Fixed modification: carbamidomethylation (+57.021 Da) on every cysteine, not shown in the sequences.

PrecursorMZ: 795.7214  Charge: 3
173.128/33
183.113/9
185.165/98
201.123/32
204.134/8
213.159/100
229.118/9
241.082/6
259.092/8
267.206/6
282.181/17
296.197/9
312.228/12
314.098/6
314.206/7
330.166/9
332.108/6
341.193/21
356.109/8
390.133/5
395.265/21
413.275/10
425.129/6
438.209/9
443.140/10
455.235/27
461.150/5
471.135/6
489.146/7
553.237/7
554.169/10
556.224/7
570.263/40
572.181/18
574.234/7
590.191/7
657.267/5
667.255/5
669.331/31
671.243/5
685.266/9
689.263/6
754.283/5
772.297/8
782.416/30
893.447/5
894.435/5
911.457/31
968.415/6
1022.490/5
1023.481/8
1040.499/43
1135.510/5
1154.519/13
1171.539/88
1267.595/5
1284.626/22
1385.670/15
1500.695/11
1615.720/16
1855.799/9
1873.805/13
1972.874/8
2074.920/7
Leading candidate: VLVTVEEDDTIMEELVDNHGK [0.99]
Modified residues: none | Calculated mass: 2384.1417 Da
Explained peaks:
VT-28 internal: 173.13
VT-18 internal: 183.11
a2: 185.17
VT internal: 201.12
y2: 204.13
b2: 213.16
VE internal: 229.12
EE-18 internal: 241.08
EE internal: 259.09
LVT-18 internal: 296.20
b3: 312.23
DDT-18 internal: 314.10
LVT internal: 314.21
TVE internal: 330.17
DDT internal: 332.11
y3: 341.19
MEE internal: 390.13
b4-18: 395.27
b4: 413.28
y4-17: 438.21
y4: 455.24
EDDT internal: 461.15
EEDD internal: 489.15
y5-17: 553.24
y5: 570.26
y6: 669.33
y7: 782.42
y8-18: 893.45
y8-17: 894.44
y8: 911.46
y9-18: 1022.49
y9-17: 1023.48
y9: 1040.50
y10-17: 1154.52
y10: 1171.54
y11-17: 1267.60
y11: 1284.63
y12: 1385.67
y13: 1500.70
y14: 1615.72
y16-18: 1855.80
y16: 1873.81
y17: 1972.87

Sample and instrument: Enzymatic digestion was performed using trypsin. Instrument | Orbitrap Fusion Lumos.